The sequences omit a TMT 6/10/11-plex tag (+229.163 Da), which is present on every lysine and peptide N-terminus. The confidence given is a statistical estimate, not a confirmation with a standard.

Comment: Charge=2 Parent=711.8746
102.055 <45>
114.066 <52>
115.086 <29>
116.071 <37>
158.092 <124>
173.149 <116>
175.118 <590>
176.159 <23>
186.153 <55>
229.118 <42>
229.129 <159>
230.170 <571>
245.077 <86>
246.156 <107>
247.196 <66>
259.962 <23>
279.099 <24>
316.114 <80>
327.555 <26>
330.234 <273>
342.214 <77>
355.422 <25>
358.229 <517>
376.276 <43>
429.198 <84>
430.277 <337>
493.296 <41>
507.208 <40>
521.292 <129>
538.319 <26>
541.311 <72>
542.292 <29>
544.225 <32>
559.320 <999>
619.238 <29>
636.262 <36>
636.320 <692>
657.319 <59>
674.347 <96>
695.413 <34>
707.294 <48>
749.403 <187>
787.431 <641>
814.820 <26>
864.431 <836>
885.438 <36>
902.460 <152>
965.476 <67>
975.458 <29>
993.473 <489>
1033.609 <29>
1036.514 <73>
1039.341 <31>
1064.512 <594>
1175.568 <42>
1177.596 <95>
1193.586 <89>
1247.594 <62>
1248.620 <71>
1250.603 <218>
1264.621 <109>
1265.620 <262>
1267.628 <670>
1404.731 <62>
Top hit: QYDIDEAIAR (prob. 0.99)
Formula: C59[13C]4H100N15[15N]O21
Theoretical neutral mass: 1421.7353 Da
Error: -0.5 ppm
Bond coverage: 9 of 9
Source protein: Plectin (PLEC, A0A8P0N4L2)
Protein positions: 4358-4367
Taxon: Canis lupus
Annotation: y1 175.12, y2 246.16, y4 430.28, y5 559.32, y6 674.35, y7 787.43, y8 902.46, b1 358.23, b2 521.29, b3 636.32, b4 749.40, b5 864.43, b6 993.47, b7 1064.51, b8 1177.60, b9 1248.62, y1-NH3 158.09, y2-NH3 229.13, y3-NH3 342.21, y5-H2O 541.31, y5-NH3 542.29, y6-NH3 657.32, y8-NH3 885.44, b6-H2O 975.46, a1 330.23, a2 493.30, a6 965.48, a7 1036.51, internal-DI 229.12, internal-DE 245.08, internal-YD 279.10, internal-DEA 316.11, internal-IDEA 429.20, internal-YDID 507.21, immonium E 102.06, whole tag 230.17

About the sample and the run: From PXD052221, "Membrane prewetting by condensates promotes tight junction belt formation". The sample material stems from Canis lupus familiaris. Experimental condition: strain: MDCK-II. Digestion of the proteins employed trypsin. What were the spectra measured on? Orbitrap Fusion Lumos.